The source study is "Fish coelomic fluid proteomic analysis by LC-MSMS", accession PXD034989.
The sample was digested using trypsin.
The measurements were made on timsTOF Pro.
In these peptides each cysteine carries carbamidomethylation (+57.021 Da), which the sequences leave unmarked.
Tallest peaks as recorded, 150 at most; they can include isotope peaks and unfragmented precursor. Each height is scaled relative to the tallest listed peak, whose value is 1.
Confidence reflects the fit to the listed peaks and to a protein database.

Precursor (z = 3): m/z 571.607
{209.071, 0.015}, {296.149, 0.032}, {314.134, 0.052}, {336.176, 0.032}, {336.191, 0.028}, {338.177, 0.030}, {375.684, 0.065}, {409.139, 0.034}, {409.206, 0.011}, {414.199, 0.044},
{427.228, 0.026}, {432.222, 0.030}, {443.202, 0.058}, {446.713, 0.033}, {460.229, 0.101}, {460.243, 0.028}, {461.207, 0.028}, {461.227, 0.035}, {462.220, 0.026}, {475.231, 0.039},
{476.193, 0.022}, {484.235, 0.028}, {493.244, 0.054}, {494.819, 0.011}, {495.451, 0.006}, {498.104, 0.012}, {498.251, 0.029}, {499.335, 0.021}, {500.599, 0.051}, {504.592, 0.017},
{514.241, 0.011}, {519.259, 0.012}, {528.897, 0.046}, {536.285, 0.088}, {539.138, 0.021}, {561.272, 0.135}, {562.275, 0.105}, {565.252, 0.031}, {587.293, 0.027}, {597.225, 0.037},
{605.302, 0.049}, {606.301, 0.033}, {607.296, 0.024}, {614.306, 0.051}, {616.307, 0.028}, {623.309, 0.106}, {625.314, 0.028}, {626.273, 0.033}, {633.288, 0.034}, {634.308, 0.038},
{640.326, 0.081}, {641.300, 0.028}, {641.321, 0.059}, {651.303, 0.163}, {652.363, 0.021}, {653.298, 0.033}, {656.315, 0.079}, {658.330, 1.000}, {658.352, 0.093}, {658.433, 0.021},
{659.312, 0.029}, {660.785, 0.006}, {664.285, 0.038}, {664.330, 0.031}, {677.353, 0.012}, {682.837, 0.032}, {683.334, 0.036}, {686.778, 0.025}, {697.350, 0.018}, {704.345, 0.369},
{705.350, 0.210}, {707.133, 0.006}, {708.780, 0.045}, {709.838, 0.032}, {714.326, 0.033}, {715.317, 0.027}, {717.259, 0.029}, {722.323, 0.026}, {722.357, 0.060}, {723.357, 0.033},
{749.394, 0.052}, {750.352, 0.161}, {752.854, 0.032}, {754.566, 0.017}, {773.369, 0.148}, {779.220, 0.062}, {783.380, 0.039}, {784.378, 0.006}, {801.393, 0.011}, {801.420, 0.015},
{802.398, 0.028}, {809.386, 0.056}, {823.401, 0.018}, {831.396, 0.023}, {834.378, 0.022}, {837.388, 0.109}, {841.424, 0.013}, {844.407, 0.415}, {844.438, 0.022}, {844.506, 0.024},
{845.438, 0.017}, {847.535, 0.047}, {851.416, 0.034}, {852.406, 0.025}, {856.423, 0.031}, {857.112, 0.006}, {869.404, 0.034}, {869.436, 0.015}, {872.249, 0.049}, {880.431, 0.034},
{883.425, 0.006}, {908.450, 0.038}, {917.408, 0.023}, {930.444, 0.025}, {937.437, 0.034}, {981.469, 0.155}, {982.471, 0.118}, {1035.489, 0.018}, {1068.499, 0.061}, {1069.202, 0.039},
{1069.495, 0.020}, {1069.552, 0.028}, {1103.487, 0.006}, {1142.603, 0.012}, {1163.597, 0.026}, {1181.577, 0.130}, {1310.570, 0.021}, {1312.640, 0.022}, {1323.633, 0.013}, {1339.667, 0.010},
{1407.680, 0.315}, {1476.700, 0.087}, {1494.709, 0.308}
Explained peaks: 460.229 y4, 561.272 y5, 658.330 y6, 844.407 y7, 981.469 y8, 1068.499 y9, 1181.577 y10, 1407.680 y12, 704.345 y12^2+, 1494.709 y13, 783.380 y14^2+, 869.404 b8, 443.202 y4-NH3, 640.326 y6-H2O, 641.300 y6-NH3, 414.199 y7-NH3^2+, 1476.700 y13-H2O, 851.416 b8-H2O, 314.134 SPE internal, 338.177 LSH internal, 750.352 PELSHW internal, 982.471 y8 isotope, 1069.495 y9 isotope
Possible identities:
  FASPELSHWPTPMGR, high, 99%
PTMs: none
Calculated monoisotopic mass: 1711.8141 Da
Cleavages seen: 10 of 14
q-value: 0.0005
Source protein: Complement C3-like (LOC116042833, A0A8C9X3F2)
Protein positions: 1208-1222
Measured neutral mass: 1711.799 Da
Order not shown by the fragments: P4-E5, P12-R15